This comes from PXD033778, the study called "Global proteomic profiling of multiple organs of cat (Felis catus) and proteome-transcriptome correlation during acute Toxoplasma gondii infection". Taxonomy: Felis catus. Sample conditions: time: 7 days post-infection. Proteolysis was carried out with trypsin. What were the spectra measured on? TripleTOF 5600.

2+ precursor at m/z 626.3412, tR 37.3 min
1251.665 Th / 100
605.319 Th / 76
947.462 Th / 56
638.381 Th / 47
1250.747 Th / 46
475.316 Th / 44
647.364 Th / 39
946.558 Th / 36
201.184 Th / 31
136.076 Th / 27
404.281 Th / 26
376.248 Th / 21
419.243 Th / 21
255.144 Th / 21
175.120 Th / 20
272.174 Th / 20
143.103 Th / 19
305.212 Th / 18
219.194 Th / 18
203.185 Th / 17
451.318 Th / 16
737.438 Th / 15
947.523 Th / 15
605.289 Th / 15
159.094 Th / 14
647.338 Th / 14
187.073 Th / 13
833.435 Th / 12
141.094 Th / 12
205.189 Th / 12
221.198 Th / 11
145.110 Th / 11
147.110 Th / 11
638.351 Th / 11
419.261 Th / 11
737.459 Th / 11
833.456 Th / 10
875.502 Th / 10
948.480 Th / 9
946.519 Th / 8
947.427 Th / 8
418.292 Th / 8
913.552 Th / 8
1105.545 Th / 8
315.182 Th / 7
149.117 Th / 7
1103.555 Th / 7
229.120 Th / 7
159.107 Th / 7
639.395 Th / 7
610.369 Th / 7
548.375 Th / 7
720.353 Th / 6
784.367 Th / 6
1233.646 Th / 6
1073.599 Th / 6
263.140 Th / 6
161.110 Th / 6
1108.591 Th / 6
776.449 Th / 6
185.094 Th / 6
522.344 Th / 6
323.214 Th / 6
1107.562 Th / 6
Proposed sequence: (+304.21)-NLDWFPR
Conf.: near certain
Modified residues: an iTRAQ 8-plex tag on the N-terminus
Elemental formula: C52[13C]7H86N15[15N]O14
Calculated monoisotopic mass: 1250.6715 Da
Share of listed intensity explained: 24%
Cleavages seen: 6 of 6
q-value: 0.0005
Stretches of unproven order: none
Matched peaks: 159.09 -> imm W, 175.12 -> y1+, 255.14 -> y2-NH3+, 272.17 -> y2+, 305.21 -> tag ion, 419.24 -> y3+, 419.26 -> b1+, 605.32 -> y4+, 647.36 -> b3+, 720.35 -> y5+, 833.44 -> y6+, 833.46 -> b4+